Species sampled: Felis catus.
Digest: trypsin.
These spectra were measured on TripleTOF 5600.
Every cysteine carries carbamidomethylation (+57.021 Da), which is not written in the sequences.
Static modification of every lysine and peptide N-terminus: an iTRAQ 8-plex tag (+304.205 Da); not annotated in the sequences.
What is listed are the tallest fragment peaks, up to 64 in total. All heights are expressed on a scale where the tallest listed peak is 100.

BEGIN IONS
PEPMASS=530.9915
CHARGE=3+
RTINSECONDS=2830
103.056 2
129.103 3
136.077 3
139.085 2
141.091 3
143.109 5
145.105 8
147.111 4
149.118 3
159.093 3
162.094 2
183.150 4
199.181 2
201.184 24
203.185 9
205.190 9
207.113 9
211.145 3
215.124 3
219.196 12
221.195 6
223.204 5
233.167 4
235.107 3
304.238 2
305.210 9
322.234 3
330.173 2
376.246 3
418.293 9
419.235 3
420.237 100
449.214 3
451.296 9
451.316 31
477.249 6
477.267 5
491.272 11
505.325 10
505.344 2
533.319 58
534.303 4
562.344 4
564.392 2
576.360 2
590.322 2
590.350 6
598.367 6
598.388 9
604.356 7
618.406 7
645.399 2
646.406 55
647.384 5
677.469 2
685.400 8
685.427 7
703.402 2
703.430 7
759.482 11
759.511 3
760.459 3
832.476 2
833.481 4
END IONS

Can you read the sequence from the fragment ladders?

Converting the precursor at m/z 530.9915 (3+) to neutral mass gives 1589.953 Da.

y series read C-terminus first; origin at water plus a proton (19.018):
y1 451.316: +432.298 = K(+304.21)
y2 598.388: +147.072 = F
y3 685.427: +87.039 = S
y4 832.476: +147.049 = F
Subtracting the last y ion from MH+: 758.48 = unidentified residues

Reading the b ions from the N-terminus, with a proton (1.007) as the start:
b1 420.237: +419.230 = D with the terminal +304.21
b2 533.319: +113.082 = L/I
b3 646.406: +113.087 = L/I
b4 759.482: +113.076 = L/I

For the matched peptide, DIILFSFK, the calculated mass is 1589.964 Da. Telling L from I takes more than these masses.

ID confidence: 0.99
Interpreted peaks:
y1: 451.32
y2: 598.39
y3: 685.43
y4: 832.48
b1: 420.24
b2: 533.32
b3: 646.41
b4: 759.48
a2: 505.33
a3: 618.41
internal FS-CO: 207.11
internal FS: 235.11
intact tag: 305.21